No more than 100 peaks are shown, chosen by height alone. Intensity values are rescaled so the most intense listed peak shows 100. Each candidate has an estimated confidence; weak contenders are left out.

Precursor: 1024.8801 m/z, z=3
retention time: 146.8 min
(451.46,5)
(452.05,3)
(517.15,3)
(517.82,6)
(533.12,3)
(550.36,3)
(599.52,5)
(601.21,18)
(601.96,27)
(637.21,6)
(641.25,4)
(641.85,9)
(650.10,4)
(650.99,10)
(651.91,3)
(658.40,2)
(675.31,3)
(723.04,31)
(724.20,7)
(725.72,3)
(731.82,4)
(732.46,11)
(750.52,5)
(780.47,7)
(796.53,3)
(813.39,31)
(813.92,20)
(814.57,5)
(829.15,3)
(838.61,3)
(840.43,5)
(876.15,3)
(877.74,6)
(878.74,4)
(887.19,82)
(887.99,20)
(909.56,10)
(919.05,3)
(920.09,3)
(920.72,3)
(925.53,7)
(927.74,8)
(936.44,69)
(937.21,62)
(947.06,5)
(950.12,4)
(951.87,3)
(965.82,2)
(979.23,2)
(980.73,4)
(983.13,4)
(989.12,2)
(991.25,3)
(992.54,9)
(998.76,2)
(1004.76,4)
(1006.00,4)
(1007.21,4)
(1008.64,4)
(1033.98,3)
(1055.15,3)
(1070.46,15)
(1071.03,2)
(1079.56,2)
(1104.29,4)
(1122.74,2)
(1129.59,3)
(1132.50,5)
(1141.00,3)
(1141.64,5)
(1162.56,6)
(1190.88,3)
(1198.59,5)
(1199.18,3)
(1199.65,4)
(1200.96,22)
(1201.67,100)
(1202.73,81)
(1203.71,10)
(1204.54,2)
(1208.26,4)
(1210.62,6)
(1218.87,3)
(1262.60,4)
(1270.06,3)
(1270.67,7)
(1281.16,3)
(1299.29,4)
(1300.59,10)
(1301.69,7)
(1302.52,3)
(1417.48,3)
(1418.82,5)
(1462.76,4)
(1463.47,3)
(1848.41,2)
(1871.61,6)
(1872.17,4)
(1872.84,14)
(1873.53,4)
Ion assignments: y2 +VK(+304.21) = 550.36, y3 +S = 637.21, y4 +L = 750.52, y5 +W = 936.44, y8 +PAP = 1201.67, y8^2 = 601.21, y9 +V = 1300.59, y9^2 = 650.99, y16^2 = 1141.00, b8 = 1198.59, b10 +TY = 1462.76, b11^2 +Y = 813.39, b10-18^2 = 723.04, b12^2 or y12^2 = 887.19, y8 M+1 = 1202.73, y9 M+1 = 1301.69
Matches:
* (+304.21)-ASTDLQDYTYYFVPAPWLSVK(+304.21) - 99%
Modified residues: a TMTpro tag on the N-terminus and a TMTpro tag on K21
Molecular formula: C134[13C]14H216N26[15N]4O40
Precursor mass error: +1.4 ppm
Cleavages seen: 10 of 20
Residues the ladder does not order: A1-L5, Q6-Y8, T9-Y10, P14-P16, V20-K21

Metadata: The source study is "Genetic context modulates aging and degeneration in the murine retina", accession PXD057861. Sample: Mus musculus. Half retinas extracted in methanol:acetonitrile:water, protein pellets resolubilized, reduced, alkylated, trypsin digested, C18 cleaned, TMTpro 16-plex labelled with pooled carrier; nanoLC 180 min on Orbitrap Eclipse with FAIMS, SPS MS3 real-time search, positive mode. Protease: trypsin. Measured on Orbitrap Eclipse (CID). Fragments were measured at unit resolution, so match them within 0.5 m/z.